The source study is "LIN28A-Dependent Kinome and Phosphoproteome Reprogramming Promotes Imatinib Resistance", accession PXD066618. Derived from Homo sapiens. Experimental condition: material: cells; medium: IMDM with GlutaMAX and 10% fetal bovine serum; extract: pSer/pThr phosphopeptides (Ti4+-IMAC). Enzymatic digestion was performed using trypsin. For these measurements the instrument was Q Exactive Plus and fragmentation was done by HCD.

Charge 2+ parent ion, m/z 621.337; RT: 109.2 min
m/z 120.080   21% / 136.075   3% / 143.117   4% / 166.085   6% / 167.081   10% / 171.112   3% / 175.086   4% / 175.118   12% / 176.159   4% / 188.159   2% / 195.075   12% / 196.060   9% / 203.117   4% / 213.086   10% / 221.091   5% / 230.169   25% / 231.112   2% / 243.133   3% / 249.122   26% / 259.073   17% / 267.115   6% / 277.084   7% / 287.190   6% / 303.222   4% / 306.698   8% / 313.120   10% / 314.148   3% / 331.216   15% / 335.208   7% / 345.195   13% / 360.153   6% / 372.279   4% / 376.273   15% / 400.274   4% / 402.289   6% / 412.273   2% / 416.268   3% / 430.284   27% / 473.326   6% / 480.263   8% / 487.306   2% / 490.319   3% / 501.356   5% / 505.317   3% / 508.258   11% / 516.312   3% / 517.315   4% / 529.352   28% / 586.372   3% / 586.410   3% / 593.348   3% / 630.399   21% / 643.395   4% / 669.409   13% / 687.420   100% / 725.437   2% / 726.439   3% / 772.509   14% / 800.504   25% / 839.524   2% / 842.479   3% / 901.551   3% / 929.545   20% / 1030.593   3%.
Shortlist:
1. (tmt)-TVVTGIEM(ox)F	99%
Formula: C53[13C]4H93N10[15N]O17S | Calculated monoisotopic mass: 1240.6576 Da | Matched intensity: 65% | Termini: one end was not made by the enzyme | Order not shown by the fragments: none
Fragment assignments: 687.420 b5, 529.352 b3, 430.284 b2, 249.122 y2-CH4SO, 230.169 tag ion, 800.504 b6, 630.399 b4, 120.080 imm F, 929.545 b7, 259.073 internal-EM(ox)-H2O, 331.216 b1, 772.509 a6, 669.409 b5-H2O, 313.120 y2, 277.084 internal-EM(ox), 166.085 y1, 402.289 a2, 501.356 a3, 143.117 internal-GI-CO, 303.222 a1, 901.551 a7, 171.112 internal-GI, 243.133 internal-IE, 412.273 b2-H2O